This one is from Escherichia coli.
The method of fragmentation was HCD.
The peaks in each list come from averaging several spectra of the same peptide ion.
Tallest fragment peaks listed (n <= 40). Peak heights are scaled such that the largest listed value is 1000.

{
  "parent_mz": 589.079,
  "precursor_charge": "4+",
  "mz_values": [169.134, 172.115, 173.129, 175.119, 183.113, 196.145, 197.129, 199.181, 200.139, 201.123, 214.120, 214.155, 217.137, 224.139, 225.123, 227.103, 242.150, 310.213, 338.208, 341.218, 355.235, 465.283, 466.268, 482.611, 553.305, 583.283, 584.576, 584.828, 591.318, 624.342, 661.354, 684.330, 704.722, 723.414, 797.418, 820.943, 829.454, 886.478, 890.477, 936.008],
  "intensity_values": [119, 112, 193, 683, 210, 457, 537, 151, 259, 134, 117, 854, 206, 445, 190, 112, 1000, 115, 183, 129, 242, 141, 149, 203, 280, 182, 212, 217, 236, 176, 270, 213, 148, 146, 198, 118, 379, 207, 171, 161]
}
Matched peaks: [(173.129, "internal LS-CO"), (175.119, "y1"), (183.113, "internal LS-H2O"), (201.123, "internal LS"), (214.120, "internal VN"), (214.155, "a2"), (224.139, "b2-H2O"), (225.123, "b2-NH3"), (242.150, "b2"), (338.208, "b3-NH3"), (341.218, "internal IQV"), (355.235, "b3"), (465.283, "b4-H2O"), (466.268, "b4-NH3"), (482.611, "y12+++"), (553.305, "y14+++"), (584.576, "precursor-H2O++++"), (584.828, "precursor-NH3++++"), (591.318, "y15+++"), (624.342, "y16+++"), (661.354, "y5"), (704.722, "y18+++"), (723.414, "y12++"), (820.943, "y14-NH3++"), (829.454, "y14++"), (886.478, "y15++"), (890.477, "b8-H2O"), (936.008, "y16++")]
First choice: QLIQVNPDILMRLSAQMARR
Probability: 90%
PTMs: none
Calculated monoisotopic mass: 2352.2882 Da
Matched intensity: 74%
Cleavages seen: 8 of 19
Protein match: DNA-binding transcriptional dual regulator CRP (crp, P0ACJ8)
Location: 105-124
Order taken from the database: Q1-L2, P7-D8, I9-A15, Q16-R19